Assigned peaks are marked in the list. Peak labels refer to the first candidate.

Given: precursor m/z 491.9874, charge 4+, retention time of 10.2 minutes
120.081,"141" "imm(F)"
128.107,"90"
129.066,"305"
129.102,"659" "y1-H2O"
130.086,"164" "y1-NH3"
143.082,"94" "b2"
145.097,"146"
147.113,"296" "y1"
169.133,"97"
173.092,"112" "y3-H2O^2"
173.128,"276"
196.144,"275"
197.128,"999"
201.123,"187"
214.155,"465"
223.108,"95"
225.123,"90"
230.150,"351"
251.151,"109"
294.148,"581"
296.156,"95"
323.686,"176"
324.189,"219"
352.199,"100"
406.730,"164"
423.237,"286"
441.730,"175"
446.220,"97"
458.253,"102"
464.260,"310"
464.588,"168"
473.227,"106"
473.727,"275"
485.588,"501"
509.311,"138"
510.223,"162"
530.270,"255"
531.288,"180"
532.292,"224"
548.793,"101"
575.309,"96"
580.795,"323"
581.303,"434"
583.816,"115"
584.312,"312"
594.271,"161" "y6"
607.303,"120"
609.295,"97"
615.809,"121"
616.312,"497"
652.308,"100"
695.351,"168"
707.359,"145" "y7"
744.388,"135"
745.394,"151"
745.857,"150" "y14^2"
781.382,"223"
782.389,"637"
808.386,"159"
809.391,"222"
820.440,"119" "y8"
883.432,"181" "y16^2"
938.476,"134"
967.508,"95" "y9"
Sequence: AAGM[+15.9949]KPDSSHFILGSSSEK
ID confidence: 90%
PTMs: oxidation on M4
Theoretical neutral mass: 1963.9309 Da
Bond coverage: 8 of 18
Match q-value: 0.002
Precursor neutral mass: 1963.920 Da
Order taken from the database: M4-K5, P6-H10, G14-E18

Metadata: The digesting enzyme was trypsin. The fragmentation method was HCD.